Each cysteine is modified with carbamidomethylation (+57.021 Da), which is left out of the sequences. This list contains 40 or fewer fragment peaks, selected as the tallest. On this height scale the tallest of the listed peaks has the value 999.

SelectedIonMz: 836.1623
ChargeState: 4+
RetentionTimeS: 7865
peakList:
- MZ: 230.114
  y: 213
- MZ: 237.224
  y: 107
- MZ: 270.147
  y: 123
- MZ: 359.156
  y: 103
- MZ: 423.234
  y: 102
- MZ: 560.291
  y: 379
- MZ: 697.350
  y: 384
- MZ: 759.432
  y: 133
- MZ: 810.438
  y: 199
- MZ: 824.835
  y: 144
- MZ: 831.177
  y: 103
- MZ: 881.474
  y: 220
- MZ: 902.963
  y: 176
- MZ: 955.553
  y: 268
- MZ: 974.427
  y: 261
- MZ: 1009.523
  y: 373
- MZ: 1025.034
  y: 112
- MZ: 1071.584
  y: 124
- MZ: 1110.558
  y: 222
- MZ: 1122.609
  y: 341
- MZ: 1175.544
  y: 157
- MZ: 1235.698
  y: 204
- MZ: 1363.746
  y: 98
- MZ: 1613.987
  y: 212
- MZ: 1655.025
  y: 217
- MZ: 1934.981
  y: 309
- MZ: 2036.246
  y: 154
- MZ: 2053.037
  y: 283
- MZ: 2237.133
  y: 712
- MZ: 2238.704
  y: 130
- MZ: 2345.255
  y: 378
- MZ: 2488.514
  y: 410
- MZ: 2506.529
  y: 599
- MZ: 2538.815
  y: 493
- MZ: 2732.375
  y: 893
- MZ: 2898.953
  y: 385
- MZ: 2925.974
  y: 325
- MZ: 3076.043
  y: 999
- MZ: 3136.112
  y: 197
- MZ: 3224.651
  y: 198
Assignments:
ion	m/z
y3	423.23
y4	560.29
y5	697.35
y6	810.44
y7	881.47
y8	1009.52
y9	1122.61
y10	1235.70
y11	1363.75
y19	2237.13
y15-17^2+	902.96
y19-17^2+	1110.56
b9-18	974.43
b11-17	1175.54
int. TQE	359.16
Proposed sequence: TLLDNTCSSLSVTQEEAEQLLQALHHFTR (confidence 90%)
Formula: C142H229N41O50S
Theoretical neutral mass: 3340.6358 Da
Intensity explained: 34%
Cleavages seen: 10 of 28
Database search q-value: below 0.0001
Precursor neutral mass: 3340.620 Da

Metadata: The sample under study is from Rattus norvegicus. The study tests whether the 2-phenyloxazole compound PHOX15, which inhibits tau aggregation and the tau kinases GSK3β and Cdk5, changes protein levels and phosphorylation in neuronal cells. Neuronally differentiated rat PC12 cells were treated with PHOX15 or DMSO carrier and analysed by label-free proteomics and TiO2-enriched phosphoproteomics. For digestion, trypsin was used. Tandem mass spectra were obtained on Q Exactive.